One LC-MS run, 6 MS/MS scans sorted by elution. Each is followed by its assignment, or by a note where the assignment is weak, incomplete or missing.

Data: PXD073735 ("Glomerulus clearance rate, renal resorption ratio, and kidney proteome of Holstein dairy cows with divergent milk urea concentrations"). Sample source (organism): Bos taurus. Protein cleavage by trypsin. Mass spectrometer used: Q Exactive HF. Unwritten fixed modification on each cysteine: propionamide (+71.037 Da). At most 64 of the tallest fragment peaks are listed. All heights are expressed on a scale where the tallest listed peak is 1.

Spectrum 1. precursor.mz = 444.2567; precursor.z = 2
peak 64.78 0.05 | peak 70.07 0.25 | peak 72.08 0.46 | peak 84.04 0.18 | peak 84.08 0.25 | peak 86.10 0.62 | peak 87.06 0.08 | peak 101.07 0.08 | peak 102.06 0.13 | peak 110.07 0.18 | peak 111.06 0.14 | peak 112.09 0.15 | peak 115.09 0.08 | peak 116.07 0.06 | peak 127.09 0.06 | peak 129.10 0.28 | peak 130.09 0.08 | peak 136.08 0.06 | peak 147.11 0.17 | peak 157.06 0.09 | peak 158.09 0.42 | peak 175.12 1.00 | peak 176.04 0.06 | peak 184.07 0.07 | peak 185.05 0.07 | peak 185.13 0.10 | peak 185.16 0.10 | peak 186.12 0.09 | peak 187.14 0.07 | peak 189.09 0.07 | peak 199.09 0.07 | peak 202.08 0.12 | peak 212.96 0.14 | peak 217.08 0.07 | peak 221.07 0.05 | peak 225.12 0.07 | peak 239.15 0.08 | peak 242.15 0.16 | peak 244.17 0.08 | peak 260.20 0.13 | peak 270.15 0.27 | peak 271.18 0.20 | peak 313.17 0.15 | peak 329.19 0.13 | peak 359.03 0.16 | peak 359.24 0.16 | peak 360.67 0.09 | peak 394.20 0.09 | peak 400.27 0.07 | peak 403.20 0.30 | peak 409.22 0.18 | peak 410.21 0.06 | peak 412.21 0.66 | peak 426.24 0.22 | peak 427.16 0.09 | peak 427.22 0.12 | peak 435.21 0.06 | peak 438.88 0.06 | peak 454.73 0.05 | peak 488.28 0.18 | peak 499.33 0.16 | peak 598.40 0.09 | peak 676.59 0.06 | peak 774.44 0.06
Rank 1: no confident match

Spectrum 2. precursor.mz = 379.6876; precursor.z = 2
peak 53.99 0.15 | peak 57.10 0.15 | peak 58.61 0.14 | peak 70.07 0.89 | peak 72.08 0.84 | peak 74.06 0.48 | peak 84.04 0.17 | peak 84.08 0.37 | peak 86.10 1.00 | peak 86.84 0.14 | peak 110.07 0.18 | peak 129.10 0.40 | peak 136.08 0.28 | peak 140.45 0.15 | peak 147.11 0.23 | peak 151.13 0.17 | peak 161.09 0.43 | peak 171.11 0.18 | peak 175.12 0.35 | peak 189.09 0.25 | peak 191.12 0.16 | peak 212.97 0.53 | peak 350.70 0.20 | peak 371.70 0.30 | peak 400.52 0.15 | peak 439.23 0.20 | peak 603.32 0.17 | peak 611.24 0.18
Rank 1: no confident match

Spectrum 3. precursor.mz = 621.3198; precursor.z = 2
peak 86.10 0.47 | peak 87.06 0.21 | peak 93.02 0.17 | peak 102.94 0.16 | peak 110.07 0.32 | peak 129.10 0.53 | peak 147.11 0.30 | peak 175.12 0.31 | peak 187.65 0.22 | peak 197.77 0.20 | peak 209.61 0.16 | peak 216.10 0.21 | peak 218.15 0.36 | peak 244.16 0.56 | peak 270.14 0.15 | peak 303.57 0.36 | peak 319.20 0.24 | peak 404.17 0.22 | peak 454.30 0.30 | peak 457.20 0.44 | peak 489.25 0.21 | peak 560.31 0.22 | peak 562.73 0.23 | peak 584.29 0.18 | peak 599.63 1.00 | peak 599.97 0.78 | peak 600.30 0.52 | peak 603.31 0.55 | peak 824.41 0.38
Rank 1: not identified

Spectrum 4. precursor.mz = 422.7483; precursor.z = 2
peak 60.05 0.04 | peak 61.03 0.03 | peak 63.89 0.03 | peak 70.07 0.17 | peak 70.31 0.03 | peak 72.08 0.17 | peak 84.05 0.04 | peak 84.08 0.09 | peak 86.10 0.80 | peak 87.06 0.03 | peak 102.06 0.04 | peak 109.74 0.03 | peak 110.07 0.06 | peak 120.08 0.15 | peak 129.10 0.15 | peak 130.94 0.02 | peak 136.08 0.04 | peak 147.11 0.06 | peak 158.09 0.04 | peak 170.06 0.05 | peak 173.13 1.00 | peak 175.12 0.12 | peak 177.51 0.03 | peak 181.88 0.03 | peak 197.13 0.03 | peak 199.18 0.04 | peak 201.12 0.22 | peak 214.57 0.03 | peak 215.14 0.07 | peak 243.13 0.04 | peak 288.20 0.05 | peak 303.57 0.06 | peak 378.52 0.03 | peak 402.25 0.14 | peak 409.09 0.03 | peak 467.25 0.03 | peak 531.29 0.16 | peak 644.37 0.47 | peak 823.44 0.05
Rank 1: SILENLR (fairly confident, 85%); else something unlisted (doubtful, 15%)
Formula: C36H65N11O12; Order not shown by the fragments: S1-I2
Assigned peaks: 60.05 -> a1+, 84.05 -> imm E-H2O, 86.10 -> imm L/I, 87.06 -> imm N, 102.06 -> imm E, 158.09 -> y1-NH3+, 173.13 -> a2+, 175.12 -> y1+, 201.12 -> b2+, 215.14 -> int LE-CO, 243.13 -> int LE, 288.20 -> y2+, 402.25 -> y3+, 531.29 -> y4+, 644.37 -> y5+

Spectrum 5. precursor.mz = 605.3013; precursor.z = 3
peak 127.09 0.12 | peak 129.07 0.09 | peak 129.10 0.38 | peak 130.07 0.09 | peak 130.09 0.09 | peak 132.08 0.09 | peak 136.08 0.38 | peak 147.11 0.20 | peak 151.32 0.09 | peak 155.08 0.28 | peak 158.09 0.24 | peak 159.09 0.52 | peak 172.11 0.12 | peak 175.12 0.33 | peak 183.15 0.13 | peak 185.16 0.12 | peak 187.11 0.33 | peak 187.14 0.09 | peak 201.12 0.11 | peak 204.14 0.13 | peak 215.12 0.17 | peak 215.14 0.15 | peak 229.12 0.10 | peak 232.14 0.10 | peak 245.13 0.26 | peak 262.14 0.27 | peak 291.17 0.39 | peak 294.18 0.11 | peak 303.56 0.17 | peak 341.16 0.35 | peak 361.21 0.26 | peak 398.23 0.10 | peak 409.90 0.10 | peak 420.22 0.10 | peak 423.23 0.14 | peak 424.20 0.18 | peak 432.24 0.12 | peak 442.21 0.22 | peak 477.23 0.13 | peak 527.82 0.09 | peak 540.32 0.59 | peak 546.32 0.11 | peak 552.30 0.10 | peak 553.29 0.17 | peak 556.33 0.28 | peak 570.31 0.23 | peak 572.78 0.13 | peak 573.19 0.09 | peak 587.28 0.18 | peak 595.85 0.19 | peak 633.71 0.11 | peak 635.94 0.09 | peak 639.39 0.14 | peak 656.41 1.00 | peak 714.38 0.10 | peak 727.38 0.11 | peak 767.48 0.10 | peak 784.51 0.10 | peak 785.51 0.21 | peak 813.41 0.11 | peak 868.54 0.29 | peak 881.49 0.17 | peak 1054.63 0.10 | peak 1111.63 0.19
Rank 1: unknown

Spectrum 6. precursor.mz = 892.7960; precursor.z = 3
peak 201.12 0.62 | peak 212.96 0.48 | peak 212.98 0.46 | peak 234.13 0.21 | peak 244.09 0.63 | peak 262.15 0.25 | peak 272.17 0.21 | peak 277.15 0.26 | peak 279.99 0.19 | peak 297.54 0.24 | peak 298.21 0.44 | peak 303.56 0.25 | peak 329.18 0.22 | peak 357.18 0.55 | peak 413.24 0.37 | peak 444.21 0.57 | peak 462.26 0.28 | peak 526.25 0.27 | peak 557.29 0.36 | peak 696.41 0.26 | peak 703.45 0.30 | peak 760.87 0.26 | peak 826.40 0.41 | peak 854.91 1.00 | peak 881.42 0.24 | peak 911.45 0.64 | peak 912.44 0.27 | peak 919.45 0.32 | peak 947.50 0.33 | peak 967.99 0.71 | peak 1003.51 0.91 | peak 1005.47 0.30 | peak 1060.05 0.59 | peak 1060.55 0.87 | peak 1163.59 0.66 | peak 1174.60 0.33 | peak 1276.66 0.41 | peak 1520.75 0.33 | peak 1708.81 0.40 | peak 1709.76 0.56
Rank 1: not identified
Some peaks fit a peptide that may have been co-isolated: SLQDIIAILGMDELSEEDKLTVSR [z=3] - 201.12 -> b2+, 262.15 -> y2+, 329.18 -> b3+, 444.21 -> b4+, 462.26 -> y4+, 557.29 -> b5+, 1163.59 -> y10+, 1520.75 -> y13+, 1708.81 -> y15+